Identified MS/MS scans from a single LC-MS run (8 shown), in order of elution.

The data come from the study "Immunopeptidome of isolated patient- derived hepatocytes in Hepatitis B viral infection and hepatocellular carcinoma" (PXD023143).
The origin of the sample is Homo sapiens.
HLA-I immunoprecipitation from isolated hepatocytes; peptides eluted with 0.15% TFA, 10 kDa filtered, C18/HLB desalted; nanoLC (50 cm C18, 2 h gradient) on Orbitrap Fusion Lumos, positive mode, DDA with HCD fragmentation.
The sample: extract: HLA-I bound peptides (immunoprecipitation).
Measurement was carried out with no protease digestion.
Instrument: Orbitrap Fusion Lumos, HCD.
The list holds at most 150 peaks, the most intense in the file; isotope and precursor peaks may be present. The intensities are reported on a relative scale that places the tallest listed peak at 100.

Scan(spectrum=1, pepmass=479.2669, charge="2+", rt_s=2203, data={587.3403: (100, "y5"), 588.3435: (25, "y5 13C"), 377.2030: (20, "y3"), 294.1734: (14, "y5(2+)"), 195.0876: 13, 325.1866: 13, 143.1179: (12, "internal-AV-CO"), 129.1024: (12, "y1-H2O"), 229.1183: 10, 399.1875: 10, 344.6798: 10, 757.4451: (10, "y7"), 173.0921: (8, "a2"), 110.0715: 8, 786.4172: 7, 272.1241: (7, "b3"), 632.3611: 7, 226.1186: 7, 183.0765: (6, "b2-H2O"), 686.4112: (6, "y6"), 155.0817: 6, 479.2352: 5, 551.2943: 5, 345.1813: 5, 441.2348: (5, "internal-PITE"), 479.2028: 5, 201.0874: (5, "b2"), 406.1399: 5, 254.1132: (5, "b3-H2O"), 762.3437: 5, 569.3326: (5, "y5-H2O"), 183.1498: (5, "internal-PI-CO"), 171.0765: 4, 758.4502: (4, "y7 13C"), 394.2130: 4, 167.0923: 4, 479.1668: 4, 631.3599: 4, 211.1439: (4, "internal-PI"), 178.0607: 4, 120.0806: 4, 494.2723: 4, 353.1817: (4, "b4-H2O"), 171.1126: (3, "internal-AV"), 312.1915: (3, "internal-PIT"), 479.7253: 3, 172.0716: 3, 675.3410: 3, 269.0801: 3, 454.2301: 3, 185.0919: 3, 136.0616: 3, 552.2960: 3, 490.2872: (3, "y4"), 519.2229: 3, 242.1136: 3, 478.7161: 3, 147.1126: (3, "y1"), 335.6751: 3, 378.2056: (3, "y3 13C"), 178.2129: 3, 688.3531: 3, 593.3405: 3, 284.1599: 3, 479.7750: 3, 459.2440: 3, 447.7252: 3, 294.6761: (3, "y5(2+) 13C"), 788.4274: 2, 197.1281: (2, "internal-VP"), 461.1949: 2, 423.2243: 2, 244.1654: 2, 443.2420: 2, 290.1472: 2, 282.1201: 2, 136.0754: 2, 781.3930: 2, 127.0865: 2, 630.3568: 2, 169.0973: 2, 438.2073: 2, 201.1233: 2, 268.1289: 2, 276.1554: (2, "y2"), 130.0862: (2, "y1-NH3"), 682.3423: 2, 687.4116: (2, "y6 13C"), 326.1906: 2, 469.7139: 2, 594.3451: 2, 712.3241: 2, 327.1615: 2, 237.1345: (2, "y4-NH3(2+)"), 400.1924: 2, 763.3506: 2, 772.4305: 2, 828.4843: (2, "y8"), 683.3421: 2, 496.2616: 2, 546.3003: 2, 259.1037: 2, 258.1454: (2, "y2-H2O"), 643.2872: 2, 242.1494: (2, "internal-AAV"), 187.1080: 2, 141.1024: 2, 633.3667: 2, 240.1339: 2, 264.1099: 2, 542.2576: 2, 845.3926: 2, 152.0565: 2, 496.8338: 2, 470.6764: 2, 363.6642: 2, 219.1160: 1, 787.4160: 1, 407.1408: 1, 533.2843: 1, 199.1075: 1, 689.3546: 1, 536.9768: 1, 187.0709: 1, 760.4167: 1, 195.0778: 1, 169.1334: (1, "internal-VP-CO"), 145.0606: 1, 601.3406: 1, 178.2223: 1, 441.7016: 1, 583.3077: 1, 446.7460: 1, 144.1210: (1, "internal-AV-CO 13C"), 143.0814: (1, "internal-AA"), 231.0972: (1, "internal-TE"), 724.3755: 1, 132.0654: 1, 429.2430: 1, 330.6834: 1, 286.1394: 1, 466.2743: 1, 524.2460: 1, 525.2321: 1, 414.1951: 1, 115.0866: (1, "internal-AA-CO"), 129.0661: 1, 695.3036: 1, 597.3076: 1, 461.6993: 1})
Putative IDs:
1. EAAVPITEK (high)
Calculated monoisotopic mass: 956.5179 Da | Cleavages seen: 8 of 8 | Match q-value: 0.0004 | Residues whose order the peaks leave open: none

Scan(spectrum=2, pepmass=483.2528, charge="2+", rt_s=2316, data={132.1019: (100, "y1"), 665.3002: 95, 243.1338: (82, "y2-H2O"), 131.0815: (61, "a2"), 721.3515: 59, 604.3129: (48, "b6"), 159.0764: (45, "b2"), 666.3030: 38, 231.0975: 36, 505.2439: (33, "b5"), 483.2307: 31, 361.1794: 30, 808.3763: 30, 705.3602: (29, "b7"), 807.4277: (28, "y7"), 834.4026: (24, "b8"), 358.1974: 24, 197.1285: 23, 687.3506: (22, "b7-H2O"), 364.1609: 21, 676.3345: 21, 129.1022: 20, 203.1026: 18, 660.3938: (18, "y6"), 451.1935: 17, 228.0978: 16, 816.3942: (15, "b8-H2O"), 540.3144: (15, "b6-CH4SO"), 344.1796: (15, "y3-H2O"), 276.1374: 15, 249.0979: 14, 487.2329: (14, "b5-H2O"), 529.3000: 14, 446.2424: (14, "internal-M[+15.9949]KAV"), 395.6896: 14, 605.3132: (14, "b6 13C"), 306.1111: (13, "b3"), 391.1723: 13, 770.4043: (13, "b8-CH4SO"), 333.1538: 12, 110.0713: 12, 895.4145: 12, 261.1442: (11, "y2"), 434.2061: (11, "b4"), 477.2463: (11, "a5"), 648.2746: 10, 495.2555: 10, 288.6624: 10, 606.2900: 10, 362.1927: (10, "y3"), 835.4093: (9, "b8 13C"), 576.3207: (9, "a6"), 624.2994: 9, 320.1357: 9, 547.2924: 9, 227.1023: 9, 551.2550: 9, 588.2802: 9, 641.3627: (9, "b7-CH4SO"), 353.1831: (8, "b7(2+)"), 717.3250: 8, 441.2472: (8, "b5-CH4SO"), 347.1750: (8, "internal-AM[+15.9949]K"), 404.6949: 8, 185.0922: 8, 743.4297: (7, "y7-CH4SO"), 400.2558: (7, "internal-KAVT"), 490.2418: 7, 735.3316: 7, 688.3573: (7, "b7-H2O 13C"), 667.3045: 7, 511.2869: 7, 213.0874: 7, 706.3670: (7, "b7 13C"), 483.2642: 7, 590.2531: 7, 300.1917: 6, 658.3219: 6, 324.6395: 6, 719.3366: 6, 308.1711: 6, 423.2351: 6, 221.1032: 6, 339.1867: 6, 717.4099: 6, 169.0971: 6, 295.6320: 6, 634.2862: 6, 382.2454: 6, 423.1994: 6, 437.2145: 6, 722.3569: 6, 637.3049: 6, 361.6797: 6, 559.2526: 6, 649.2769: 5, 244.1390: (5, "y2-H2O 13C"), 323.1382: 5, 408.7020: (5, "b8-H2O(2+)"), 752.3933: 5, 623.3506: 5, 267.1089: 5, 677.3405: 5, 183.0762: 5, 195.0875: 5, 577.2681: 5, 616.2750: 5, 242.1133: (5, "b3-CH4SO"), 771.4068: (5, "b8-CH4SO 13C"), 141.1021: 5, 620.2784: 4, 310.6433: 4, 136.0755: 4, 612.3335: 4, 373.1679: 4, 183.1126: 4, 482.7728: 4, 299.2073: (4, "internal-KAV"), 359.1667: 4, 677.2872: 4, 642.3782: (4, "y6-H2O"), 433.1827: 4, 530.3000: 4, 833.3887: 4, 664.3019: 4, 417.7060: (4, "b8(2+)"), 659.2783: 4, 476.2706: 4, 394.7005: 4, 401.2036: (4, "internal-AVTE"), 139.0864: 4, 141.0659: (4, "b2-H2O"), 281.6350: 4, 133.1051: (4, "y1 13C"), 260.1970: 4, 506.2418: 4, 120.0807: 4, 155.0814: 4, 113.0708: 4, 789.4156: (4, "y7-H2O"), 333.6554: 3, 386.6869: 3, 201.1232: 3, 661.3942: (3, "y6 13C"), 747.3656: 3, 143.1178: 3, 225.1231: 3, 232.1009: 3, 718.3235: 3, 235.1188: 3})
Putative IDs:
1. SAM[+15.9949]KAVTEL (high)
Calculated monoisotopic mass: 964.4899 Da | Cleavages seen: 7 of 8 | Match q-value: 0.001 | Residues whose order the peaks leave open: S1-A2

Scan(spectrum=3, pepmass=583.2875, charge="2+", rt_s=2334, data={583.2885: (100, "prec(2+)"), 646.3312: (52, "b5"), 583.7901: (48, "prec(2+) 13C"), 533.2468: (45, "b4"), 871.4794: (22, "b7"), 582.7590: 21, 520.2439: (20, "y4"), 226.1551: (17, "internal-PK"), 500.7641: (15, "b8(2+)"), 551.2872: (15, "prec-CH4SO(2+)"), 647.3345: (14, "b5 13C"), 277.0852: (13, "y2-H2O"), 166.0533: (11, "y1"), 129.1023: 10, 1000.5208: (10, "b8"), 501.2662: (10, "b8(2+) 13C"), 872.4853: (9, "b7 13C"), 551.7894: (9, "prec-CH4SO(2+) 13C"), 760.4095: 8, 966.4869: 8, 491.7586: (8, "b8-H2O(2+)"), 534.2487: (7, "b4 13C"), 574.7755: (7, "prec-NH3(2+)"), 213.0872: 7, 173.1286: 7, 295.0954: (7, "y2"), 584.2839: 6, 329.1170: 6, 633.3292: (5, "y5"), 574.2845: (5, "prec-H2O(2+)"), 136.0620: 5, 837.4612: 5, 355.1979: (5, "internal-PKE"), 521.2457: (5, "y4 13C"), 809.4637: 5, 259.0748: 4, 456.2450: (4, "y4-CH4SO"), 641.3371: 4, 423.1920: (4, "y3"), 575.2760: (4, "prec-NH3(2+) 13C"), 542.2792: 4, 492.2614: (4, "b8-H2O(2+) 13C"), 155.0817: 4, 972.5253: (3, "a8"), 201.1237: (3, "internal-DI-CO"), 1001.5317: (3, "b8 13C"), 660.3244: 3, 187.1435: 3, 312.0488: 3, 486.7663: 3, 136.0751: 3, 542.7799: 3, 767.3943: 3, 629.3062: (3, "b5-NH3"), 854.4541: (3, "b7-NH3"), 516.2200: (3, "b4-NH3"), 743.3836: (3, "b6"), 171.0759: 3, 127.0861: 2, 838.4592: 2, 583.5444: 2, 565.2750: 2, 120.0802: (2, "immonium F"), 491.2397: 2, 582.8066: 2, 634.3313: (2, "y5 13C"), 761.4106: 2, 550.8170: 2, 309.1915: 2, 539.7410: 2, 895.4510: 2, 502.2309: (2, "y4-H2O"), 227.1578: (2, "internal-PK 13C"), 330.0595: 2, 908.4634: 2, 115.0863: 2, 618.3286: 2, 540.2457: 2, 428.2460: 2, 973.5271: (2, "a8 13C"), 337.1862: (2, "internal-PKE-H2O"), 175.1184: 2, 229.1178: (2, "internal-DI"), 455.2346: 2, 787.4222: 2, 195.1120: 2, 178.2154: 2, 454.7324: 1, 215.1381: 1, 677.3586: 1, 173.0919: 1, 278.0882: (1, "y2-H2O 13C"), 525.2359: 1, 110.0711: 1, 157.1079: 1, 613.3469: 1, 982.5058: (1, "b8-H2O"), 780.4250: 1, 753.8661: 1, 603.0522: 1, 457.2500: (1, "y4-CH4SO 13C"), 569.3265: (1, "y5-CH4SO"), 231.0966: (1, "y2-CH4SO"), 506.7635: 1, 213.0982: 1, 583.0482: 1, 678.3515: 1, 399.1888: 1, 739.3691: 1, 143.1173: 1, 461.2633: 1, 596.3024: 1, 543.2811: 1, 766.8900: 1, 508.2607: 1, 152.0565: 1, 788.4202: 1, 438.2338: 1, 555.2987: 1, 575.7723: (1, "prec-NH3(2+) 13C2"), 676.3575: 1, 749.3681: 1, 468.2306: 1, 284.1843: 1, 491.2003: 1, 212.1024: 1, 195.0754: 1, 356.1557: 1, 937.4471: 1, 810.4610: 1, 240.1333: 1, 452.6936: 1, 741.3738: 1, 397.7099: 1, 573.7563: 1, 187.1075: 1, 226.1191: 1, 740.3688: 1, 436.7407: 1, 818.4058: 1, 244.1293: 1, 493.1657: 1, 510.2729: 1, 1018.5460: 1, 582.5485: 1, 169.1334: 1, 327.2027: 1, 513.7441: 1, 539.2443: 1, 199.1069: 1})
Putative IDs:
1. RNFDIPKEM[+15.9949] (high)
Calculated monoisotopic mass: 1164.5597 Da | Cleavages seen: 5 of 8 | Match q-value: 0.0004 | Residues whose order the peaks leave open: R1-D4

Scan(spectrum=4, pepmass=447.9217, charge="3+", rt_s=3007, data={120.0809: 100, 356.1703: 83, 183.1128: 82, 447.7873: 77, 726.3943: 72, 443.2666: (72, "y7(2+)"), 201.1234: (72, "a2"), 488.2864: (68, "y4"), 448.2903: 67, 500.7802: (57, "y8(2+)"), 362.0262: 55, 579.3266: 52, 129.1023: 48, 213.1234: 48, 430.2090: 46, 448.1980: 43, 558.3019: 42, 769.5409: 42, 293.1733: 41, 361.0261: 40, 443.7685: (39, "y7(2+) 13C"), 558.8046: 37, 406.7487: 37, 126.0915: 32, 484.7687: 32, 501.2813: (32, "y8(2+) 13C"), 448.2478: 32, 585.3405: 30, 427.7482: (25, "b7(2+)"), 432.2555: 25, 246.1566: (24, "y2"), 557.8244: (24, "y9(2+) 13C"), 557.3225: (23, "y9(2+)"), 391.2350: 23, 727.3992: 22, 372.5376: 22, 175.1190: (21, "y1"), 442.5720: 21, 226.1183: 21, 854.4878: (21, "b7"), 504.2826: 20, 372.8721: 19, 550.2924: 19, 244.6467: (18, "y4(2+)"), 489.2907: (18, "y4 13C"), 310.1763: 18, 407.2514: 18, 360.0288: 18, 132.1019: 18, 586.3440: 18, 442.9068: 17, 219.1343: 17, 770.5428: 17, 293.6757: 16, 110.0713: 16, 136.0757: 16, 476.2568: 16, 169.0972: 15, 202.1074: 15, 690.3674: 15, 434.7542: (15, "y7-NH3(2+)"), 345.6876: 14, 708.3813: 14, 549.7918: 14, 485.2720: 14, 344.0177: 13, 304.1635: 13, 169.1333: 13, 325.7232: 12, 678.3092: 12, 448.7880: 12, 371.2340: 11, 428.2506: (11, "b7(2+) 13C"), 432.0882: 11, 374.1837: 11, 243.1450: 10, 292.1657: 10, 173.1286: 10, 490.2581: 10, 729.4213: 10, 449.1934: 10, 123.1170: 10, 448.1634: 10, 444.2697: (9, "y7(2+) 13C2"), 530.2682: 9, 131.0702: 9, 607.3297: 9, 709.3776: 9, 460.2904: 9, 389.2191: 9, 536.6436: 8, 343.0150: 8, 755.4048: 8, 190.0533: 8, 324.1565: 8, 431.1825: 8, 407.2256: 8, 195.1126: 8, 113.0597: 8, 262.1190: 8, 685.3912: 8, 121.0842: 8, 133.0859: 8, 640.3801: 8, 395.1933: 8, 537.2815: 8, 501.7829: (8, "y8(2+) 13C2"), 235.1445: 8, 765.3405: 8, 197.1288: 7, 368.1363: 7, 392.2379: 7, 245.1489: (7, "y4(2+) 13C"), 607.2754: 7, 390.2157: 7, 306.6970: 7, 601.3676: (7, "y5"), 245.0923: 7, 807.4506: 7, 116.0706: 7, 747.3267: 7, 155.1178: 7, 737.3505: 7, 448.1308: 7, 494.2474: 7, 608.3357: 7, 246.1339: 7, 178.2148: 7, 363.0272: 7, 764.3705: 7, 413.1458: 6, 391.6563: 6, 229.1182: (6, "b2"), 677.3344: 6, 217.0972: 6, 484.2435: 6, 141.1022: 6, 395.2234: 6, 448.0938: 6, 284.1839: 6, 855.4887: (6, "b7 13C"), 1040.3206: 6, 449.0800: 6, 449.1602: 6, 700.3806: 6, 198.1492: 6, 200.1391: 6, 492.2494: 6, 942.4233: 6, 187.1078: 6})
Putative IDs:
1. EVIDQRLIEAR (high)
Calculated monoisotopic mass: 1340.7412 Da | Cleavages seen: 7 of 10 | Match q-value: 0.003 | Residues whose order the peaks leave open: E1-V2, Q5-R6, I8-E9

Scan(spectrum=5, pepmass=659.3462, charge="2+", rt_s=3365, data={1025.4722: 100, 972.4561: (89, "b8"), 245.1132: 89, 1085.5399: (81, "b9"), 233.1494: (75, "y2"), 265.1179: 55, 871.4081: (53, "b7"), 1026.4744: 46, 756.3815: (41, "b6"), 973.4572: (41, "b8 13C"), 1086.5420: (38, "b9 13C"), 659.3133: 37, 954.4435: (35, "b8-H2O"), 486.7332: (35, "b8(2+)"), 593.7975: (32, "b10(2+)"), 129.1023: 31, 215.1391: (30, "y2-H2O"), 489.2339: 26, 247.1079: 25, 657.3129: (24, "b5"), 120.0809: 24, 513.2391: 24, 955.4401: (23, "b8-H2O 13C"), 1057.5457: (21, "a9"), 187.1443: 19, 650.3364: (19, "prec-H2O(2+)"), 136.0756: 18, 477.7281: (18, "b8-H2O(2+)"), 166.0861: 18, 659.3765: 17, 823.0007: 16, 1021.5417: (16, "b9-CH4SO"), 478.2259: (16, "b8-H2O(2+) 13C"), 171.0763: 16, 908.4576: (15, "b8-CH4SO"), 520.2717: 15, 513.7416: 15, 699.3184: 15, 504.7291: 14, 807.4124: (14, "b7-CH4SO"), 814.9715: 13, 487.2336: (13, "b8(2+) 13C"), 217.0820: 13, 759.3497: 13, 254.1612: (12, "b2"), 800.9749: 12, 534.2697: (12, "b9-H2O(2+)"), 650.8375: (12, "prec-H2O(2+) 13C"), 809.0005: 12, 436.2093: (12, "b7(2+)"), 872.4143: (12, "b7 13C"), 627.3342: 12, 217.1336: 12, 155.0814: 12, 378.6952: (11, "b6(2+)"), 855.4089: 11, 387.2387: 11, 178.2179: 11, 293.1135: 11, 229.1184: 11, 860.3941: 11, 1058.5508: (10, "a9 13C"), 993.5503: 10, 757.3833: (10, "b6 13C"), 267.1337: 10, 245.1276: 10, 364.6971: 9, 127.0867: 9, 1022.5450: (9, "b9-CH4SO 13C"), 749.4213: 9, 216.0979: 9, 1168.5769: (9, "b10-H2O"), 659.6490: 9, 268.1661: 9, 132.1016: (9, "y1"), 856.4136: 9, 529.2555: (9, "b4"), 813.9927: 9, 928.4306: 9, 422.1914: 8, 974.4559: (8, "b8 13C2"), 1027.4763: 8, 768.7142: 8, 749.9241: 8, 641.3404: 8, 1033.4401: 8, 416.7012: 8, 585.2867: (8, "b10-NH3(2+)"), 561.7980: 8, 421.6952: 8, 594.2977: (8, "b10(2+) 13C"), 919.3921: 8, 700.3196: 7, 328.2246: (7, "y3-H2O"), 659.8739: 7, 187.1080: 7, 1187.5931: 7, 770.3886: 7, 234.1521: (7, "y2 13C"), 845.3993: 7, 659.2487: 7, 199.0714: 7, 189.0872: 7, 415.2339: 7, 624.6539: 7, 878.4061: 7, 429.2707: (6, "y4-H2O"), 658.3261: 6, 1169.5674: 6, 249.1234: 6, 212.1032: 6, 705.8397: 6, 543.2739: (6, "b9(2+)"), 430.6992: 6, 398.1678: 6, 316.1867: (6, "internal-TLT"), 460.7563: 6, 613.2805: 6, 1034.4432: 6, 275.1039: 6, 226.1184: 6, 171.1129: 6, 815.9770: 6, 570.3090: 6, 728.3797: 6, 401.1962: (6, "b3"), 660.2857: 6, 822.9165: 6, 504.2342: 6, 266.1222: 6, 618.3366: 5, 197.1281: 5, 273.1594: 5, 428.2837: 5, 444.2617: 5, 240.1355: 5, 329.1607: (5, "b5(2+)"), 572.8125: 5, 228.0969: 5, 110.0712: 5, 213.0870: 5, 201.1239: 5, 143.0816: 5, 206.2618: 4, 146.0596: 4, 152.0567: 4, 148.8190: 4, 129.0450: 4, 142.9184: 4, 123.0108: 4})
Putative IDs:
1. RPM[+15.9949]QQVDTLTL (high)
Calculated monoisotopic mass: 1316.6758 Da | Cleavages seen: 9 of 10 | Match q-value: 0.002 | Residues whose order the peaks leave open: R1-P2

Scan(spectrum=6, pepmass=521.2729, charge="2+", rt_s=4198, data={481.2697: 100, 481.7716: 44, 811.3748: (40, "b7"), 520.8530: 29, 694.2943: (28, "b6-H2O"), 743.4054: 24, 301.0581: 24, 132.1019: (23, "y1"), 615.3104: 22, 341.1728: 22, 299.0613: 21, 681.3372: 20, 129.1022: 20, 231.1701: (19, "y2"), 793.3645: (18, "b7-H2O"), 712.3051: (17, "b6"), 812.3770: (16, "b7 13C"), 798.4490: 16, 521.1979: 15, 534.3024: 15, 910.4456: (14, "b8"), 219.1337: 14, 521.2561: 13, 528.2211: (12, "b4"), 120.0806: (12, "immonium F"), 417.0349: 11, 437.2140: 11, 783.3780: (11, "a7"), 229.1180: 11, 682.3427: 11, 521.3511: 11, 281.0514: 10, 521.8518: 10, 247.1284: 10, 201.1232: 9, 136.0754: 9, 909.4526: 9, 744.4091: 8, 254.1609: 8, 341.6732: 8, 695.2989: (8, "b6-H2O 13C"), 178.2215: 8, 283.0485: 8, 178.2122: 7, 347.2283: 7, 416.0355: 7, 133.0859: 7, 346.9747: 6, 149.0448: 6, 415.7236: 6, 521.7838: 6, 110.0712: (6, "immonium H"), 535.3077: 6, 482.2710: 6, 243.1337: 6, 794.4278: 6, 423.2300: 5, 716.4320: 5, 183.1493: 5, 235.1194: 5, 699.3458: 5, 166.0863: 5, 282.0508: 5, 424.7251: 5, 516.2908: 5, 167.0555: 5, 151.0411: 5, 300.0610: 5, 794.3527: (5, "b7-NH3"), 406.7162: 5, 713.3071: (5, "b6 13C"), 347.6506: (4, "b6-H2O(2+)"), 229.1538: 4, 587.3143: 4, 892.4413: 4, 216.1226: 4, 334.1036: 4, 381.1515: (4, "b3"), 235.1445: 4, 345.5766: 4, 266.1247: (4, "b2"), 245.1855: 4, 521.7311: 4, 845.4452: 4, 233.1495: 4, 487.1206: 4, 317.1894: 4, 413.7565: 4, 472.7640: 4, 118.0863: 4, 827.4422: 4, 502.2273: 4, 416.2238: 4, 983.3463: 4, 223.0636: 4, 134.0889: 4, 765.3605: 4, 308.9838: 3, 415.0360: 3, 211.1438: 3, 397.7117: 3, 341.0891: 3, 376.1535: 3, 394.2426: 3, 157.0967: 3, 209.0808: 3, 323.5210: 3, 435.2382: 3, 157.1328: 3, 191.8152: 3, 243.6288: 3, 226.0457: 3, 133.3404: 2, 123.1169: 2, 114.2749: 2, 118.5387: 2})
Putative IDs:
1. HQDFPSVVL (high)
Calculated monoisotopic mass: 1040.5291 Da | Cleavages seen: 6 of 8 | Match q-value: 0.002 | Residues whose order the peaks leave open: H1-Q2, P5-S6

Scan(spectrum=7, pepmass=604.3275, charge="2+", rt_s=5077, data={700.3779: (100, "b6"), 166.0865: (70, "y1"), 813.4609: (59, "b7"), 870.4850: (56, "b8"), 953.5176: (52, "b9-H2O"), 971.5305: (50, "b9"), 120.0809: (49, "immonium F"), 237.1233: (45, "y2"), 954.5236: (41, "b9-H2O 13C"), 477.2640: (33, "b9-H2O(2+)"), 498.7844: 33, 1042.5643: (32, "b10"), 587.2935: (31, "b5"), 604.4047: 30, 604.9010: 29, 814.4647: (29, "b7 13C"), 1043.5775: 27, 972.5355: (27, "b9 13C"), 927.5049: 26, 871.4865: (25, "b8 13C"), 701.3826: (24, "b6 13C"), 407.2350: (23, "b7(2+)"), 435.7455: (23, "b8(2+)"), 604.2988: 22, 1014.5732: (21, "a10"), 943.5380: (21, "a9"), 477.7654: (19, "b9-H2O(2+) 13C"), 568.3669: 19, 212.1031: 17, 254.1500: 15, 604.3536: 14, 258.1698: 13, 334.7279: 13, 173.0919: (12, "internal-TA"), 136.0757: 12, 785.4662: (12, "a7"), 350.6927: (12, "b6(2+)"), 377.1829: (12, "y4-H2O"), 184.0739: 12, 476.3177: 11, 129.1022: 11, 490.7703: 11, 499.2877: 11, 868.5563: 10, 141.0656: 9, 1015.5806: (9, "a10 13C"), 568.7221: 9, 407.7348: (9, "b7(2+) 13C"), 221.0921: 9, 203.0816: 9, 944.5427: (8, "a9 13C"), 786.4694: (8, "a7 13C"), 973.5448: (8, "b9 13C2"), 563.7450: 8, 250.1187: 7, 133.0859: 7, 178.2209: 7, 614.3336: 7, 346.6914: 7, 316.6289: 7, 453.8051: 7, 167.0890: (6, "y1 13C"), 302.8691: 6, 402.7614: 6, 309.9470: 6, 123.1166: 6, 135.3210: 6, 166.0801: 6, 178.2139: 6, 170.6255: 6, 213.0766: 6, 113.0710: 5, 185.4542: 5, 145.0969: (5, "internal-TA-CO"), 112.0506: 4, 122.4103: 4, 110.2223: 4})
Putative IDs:
1. RPFADLLGTAF (high)
Calculated monoisotopic mass: 1206.6397 Da | Cleavages seen: 6 of 10 | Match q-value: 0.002 | Residues whose order the peaks leave open: R1-D5

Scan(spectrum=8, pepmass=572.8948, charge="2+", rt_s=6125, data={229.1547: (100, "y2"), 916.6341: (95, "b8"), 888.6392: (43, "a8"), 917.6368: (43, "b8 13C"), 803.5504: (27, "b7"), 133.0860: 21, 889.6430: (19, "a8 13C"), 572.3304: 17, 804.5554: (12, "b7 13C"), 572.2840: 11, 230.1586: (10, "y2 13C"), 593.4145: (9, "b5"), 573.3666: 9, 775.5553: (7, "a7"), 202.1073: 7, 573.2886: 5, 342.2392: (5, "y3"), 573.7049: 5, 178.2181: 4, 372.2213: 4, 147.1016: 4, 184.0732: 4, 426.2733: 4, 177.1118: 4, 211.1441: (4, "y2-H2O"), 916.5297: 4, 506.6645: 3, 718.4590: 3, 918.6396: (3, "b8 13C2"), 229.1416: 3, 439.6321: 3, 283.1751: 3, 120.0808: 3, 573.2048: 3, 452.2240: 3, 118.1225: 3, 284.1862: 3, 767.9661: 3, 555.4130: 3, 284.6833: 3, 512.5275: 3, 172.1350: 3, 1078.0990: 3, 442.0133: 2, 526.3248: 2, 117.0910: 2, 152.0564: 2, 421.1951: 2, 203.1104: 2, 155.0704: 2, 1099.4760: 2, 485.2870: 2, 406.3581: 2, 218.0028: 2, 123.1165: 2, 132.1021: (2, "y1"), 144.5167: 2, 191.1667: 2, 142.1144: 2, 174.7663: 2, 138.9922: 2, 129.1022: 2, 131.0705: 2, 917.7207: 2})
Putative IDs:
1. RPLLLPLLPL (fairly high)
Calculated monoisotopic mass: 1143.7744 Da | Cleavages seen: 4 of 9 | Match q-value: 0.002 | Residues whose order the peaks leave open: R1-L5, P6-L7